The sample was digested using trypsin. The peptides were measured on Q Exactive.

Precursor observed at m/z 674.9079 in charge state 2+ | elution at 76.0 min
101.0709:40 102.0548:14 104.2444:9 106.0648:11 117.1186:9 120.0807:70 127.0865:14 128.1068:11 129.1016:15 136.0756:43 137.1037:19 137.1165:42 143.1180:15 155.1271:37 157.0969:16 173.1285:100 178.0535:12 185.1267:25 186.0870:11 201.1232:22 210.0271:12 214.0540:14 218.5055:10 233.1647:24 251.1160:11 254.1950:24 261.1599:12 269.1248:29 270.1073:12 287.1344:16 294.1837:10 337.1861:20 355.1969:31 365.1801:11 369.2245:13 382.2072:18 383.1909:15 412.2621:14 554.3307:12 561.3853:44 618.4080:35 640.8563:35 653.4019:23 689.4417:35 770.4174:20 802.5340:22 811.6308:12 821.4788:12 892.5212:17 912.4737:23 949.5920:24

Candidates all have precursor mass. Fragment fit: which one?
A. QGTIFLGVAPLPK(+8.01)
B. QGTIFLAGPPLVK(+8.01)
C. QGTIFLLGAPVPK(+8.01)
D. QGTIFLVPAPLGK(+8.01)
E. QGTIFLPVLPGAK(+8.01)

Option: B; peptide: QGTIFLAGPPLVK(+8.01). Series b and y, matched ions: 6 for A, 9 for B, 6 for C, 6 for D and 6 for E.

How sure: very high
Annotation:
| m/z | ion |
|---|---|
| 155.1271 | y1 |
| 254.1950 | y2 |
| 561.3853 | y5 |
| 618.4080 | y6 |
| 689.4417 | y7 |
| 802.5340 | y8 |
| 949.5920 | y9 |
| 186.0870 | b2 |
| 287.1344 | b3 |
| 137.1165 | y1-H2O |
| 269.1248 | b3-H2O |
| 270.1073 | b3-NH3 |
| 382.2072 | b4-H2O |
| 383.1909 | b4-NH3 |
| 770.4174 | b8-H2O |
| 101.0709 | a1 |
| 120.0807 | imm(F) |